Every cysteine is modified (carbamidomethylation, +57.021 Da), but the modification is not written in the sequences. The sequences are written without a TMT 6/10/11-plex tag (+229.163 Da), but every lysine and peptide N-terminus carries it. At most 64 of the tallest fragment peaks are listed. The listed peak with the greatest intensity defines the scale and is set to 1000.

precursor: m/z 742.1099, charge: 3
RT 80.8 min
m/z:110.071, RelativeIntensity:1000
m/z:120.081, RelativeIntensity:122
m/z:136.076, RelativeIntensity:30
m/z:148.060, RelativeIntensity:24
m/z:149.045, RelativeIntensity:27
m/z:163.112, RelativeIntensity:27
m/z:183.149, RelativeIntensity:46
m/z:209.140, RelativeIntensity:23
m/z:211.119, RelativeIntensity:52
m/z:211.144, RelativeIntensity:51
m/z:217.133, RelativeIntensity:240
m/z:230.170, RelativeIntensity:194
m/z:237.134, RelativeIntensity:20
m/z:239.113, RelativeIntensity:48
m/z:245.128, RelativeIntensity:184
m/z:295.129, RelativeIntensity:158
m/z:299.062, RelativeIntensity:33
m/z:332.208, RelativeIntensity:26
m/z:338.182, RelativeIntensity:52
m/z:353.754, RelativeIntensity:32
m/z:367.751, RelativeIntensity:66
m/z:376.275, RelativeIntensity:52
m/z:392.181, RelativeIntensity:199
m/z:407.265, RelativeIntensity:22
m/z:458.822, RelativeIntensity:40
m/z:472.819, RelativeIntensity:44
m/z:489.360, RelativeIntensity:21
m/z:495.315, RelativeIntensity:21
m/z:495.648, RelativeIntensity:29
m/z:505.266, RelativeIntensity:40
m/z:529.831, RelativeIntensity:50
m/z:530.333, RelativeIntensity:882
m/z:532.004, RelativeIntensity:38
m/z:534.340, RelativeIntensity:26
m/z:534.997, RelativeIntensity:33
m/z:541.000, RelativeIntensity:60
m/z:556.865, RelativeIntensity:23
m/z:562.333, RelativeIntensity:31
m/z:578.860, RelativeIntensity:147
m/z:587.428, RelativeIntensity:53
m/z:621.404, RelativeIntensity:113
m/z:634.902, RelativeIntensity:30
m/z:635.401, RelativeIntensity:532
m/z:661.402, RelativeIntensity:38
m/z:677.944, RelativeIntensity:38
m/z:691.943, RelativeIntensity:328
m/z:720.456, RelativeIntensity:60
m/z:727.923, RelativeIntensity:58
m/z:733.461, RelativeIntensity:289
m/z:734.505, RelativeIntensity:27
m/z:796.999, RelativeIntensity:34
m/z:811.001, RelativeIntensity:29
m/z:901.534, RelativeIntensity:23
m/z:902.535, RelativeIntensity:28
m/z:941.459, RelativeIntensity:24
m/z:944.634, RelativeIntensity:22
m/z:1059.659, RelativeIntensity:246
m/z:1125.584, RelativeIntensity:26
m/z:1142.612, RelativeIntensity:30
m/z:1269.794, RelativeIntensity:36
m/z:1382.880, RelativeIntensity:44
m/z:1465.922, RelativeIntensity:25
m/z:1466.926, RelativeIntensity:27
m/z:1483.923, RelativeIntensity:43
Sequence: KFPLDPLITHVLPFE
Confidence: 0.99
Lower-ranked matches: -
Theoretical neutral mass: 2223.3073 Da; Protein's organism: Mus musculus; Termini: one end was not made by the enzyme; Residues the ladder does not order: P3-L4
Marked peaks: imm. H = 110.071, b5^2 = 530.333, b7^2 = 635.401, b8^2 = 691.943, b9-H2O^2 = 733.461, b5 = 1059.659, internal FP-CO = 217.133, y3 = 392.181, cleaved tag = 230.170, internal FP = 245.128, y2 = 295.129, b6^2 = 578.860, imm. F = 120.081, b2^2 = 367.751, b1 = 587.428, internal THV = 338.182, internal TH-CO = 211.119, internal PL = 211.144, internal TH = 239.113, internal PL-CO = 183.149, b8 = 1382.880, b4^2 = 472.819, b9 = 1483.923, y4 = 505.266, internal PLITHV = 661.402, b7 = 1269.794, internal PLITH = 562.333, b10^2 = 811.001, b9-H2O+i = 1466.926, b9-H2O = 1465.922, y1 = 148.060, internal HV-CO = 209.140, b4 = 944.634, internal HV = 237.134

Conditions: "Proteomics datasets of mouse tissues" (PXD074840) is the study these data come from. The sample was obtained from Mus musculus. The sample: strain: C57BL/6N; sex: male and female mixed in TMT set. Digest: trypsin. Recorded with HCD fragmentation (instrument: Orbitrap Exploris 240).